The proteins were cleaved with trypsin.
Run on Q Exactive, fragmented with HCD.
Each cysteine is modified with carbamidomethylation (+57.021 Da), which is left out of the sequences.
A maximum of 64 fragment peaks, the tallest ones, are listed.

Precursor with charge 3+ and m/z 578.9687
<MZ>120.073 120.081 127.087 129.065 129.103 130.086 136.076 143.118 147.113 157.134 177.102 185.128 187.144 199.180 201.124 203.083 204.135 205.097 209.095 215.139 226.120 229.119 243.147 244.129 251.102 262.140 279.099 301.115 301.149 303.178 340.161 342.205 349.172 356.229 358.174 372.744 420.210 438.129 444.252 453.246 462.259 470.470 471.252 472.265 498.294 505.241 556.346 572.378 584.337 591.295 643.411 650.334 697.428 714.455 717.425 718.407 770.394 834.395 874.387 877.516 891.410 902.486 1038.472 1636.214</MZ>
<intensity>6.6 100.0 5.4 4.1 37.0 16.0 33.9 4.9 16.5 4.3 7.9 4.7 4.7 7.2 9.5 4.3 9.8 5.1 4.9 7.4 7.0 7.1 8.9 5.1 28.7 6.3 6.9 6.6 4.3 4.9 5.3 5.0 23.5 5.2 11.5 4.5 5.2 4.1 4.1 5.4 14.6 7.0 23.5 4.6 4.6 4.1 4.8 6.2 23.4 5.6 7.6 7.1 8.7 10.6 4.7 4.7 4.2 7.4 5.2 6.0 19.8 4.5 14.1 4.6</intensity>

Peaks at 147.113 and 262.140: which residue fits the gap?
The gap equals 115.027 and corresponds to aspartate (D), which has a residue mass of 115.027.

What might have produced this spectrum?
NKDIIIFGNEELSDK
Probability: 99%

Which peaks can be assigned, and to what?
y1 147.113 | y2 262.140 | y3 349.172 | y4 462.259 | y5 591.295 | y7 834.395 | y8 891.410 | y9 1038.472 | b2 243.147 | b3 358.174 | b4 471.252 | b5 584.337 | b6 697.428 | y1-H2O 129.103 | y1-NH3 130.086 | y2-H2O 244.129 | y4-H2O 444.252 | y8-NH3 874.387 | b2-NH3 226.120 | b3-H2O 340.161 | b4-H2O 453.246 | a5 556.346 | int(FG-CO) 177.102 | int(LS) 201.124 | int(FG) 205.097 | int(DI) 229.119 | int(GNE) 301.115 | int(DII) 342.205 | imm(F) 120.081

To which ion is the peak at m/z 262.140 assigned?
The m/z 262.140 peak is y2, meaning the last 2 residues (DK), charge 1+.

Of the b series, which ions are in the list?
b2, b3, b4, b5 and b6.

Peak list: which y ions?
y1, y2, y3, y4, y5, y7, y8 and y9.

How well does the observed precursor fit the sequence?
Theory gives m/z 578.9685; the error is then +0.4 ppm.